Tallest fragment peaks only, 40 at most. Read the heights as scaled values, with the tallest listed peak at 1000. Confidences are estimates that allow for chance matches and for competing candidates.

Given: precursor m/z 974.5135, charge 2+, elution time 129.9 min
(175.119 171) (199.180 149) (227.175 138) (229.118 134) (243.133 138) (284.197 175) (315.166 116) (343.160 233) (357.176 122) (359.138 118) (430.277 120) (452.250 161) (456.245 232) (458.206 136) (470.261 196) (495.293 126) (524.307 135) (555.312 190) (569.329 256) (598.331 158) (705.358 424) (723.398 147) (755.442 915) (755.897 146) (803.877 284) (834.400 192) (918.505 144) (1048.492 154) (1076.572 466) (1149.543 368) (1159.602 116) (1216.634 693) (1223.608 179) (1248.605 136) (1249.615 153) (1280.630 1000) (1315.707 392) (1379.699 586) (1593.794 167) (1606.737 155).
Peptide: LLGADVVGM(+15.99)TGYPEVALAR
Probability: 99%
Protein match: Probable 6-oxopurine nucleoside phosphorylase (aq_568, O66839); Protein positions: 191-209; Order not fixed by the main ion series: T10-G11, P13-V15, A16-A18
Ion assignments:
y1+ 175.119
a2+ 199.180
b2+ 227.175
internal-EV 229.118
b3+ 284.197
internal-GADV 343.160
internal-LGAD 357.176
y4+ 430.277
b5-H2O+ 452.250
b5+ 470.261
b6+ 569.329
y7+ 755.442
y8+ 918.505
y10+ 1076.572
y12-CH4SO+ 1216.634
y11+ 1223.608
y12+ 1280.630
y13-CH4SO+ 1315.707
y13+ 1379.699
y15+ 1593.794

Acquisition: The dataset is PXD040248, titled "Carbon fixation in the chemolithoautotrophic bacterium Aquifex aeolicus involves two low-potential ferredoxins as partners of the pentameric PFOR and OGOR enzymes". Species: Aquifex aeolicus. Recorded for this sample: strain: VF5; material: cells; medium: SME mineral medium with thiosulfate under H2/CO2; time: late exponential phase; extract: total protein extract (5% SDS), S-Trap digestion. The digest was prepared with trypsin. Fragmentation: HCD; instrument: Q Exactive.